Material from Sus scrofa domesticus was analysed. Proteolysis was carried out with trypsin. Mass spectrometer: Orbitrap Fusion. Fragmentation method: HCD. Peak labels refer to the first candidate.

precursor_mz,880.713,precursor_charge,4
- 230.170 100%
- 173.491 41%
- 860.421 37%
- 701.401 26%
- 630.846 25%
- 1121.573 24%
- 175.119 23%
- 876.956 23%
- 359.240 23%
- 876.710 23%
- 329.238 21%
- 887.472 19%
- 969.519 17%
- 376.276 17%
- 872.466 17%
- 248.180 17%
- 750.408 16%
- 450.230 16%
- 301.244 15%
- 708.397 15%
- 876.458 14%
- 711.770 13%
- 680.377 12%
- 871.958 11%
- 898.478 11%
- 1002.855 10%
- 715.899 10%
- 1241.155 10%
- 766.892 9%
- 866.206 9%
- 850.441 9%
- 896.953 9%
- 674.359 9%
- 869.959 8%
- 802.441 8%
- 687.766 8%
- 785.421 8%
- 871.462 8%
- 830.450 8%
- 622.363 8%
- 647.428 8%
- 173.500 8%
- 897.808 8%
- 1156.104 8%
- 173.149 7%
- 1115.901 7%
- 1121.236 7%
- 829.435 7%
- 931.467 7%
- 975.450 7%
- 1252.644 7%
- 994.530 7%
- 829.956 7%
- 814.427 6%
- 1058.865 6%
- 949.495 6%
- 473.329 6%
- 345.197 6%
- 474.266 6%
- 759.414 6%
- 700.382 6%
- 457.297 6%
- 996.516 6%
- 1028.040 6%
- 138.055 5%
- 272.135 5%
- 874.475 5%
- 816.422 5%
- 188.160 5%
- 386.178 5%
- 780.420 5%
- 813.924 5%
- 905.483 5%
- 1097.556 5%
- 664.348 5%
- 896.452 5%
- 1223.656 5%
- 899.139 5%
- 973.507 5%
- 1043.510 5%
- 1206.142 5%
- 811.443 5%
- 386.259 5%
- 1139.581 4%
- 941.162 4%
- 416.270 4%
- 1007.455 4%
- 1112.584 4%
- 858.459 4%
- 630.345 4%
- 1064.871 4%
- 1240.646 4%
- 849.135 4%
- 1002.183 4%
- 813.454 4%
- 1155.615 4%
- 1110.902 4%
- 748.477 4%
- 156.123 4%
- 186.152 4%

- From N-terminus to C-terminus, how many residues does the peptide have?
  25 amino acid residues.

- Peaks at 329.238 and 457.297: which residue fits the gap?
  The gap equals 128.059 and corresponds to glutamine (Q), which has a residue mass of 128.059.

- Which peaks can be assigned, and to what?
  175.119 is y1 +R, 674.359 is y6, 860.421 is y8 +GE, 975.450 is y9 +D, 780.420 is y12(2+) +NK(tmt)L, 829.956 is y13(2+) +V, 630.345 is y15(3+) +TE, 994.530 is y16(2+) +V, 897.808 is y20(3+), 329.238 is b1 +(tmt)-V, 457.297 is b2 +Q, 700.382 is b4 +NE, 829.435 is b5 +E, 622.363 is b7(2+) +GK(tmt), 766.892 is b9(2+) +C(cam)E, 816.422 is b10(2+) +V, 931.467 is b12(2+) +TE, 811.443 is b15(3+) +VNK(tmt), 849.135 is b16(3+) +L, 887.472 is b17(3+) +D, 949.495 is b19(3+) +GE, 1002.183 is b21(3+) +AS, 1115.901 is b24(3+) +INN, 272.135 is y2-NH3, 386.178 is y3-NH3, 301.244 is a1, 876.458 is precursor-NH3(4+), 230.170 is cleaved tag, 830.450 is y13(2+)+i, 876.710 is precursor-NH3(4+)+i, 876.956 is precursor-NH3(4+)+2i

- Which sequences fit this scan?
  (tmt)-VQNEEGK(tmt)C(cam)EVTEVNK(tmt)LDGEASINNR (99%)

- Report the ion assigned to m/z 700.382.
  m/z 700.382 is labelled b4, which refers to the first 4 residues (VQNE), charge 1+.

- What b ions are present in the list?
  b1, b2, b4, b5, b7, b9, b10, b12, b15, b16, b17, b19, b21 and b24.

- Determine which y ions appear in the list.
  y1, y6, y8, y9, y12, y13, y15, y16 and y20.